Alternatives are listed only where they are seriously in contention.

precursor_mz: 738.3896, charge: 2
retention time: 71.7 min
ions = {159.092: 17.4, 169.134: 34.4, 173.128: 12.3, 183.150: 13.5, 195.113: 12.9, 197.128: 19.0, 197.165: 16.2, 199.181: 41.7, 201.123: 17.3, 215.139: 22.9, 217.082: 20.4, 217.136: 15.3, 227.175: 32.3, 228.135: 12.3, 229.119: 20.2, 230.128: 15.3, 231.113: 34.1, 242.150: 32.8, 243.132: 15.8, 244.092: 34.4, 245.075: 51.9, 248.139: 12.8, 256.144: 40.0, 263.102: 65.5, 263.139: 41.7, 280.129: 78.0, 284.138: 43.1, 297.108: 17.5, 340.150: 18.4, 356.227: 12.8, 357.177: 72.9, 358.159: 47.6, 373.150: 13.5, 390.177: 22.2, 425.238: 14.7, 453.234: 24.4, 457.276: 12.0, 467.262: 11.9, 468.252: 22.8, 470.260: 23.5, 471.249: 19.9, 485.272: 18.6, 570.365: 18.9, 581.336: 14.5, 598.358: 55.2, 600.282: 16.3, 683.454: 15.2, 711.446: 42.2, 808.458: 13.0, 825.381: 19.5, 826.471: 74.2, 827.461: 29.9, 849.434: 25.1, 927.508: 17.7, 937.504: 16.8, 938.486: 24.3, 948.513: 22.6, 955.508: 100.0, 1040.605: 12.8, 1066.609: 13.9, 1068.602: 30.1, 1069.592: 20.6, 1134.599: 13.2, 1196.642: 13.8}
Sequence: KLNELLDELQFN (99%)
Mods: none
Chemical formula: C66H106N16O22
Calculated mass: 1474.7668 Da
Error: -1.4 ppm
Share of listed intensity explained: 48%
Species: Madurella mycetomatis
Identified fragments:
- y2-NH3, 263.10
- y2, 280.13
- int. LDE-H2O, 340.15
- b3, 356.23
- int. LNE, 357.18
- int. LDE, 358.16
- y3-H2O, 390.18
- a4, 457.28
- b4-H2O, 467.26
- b4-NH3, 468.25
- int. LNEL, 470.26
- int. ELLD, 471.25
- b4, 485.27
- a5, 570.37
- b5-NH3, 581.34
- b5, 598.36
- b6, 711.45
- b7-H2O, 808.46
- b7, 826.47
- b8-H2O, 937.50
- b8-NH3, 938.49
- b8, 955.51
- a9, 1040.61
- b9, 1068.60
- b10, 1196.64

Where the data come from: Sample species: Madurella mycetomatis. Sample conditions: strain: MM55; material: mycelia; treatment: iron limitation; time: 7 days; medium: iron-deplete yeast nitrogen base with glucose and glutamine, pH 6.5; extract: SDS lysate, FASP tryptic digest. Protein digestion was performed with trypsin. Instrument = Q Exactive; fragmentation = HCD.